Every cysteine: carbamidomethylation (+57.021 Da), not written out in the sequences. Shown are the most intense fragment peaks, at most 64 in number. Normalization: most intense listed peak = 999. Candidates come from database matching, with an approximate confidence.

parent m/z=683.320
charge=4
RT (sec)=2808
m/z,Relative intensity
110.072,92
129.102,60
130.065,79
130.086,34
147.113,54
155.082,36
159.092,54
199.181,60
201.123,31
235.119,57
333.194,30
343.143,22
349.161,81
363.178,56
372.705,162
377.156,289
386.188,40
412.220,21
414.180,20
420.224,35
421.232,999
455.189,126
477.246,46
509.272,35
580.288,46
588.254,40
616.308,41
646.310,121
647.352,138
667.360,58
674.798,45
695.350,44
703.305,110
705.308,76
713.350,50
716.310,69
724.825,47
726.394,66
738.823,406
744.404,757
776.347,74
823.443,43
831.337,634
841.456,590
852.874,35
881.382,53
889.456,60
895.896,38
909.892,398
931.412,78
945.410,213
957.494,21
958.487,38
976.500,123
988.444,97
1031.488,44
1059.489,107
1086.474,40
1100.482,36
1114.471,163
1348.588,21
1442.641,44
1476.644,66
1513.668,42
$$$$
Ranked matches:
  (-17.03)-QQHPGGGADPWPHGAPMGGAPPGLGSWK	confident, 99%
Formula: C123H172N36O34S
Calculated monoisotopic mass: 2729.2557 Da
Matched intensity: 82%
Cleavages seen: 18 of 27
Source protein: Uronyl 2-sulfotransferase (UST, Q9Y2C2)
Observed mass: 2729.251 Da
Interpreted peaks: imm(H) (110.072), y_1-18 (129.102), y_1-17 (130.086), y_1 (147.113), int(PG) (155.082), imm(W) (159.092), int(HP) (235.119), y_2 (333.194), int(PMGG) (343.143), a_3 (349.161), int(QHP) (363.178), y_7(2+) (372.705), b_3 (377.156), int(PGLGS) (412.220), int(PMGGA) (414.180), y_3 (420.224), y_8(2+) (421.232), int(PGGGAD) (455.189), y_4 (477.246), int(PPGLGS) (509.272), b_6 (588.254), int(PWPHGA) (646.310), y_6 (647.352), b_13(2+) (674.798), b_14(2+) (703.305), b_8 (716.310), y_7-18 (726.394), b_15(2+) (738.823), y_7 (744.404), y_8-18 (823.443), b_9 (831.337), y_8 (841.456), b_17(2+) (852.874), b_18(2+) (881.382), b_19(2+) (909.892), b_20(2+) (945.410), a_11 (1086.474), b_11 (1114.471), b_13 (1348.588), b_15 (1476.644)

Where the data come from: Sample origin: Homo sapiens. The proteins underwent trypsin digestion. Fragmentation technique: HCD.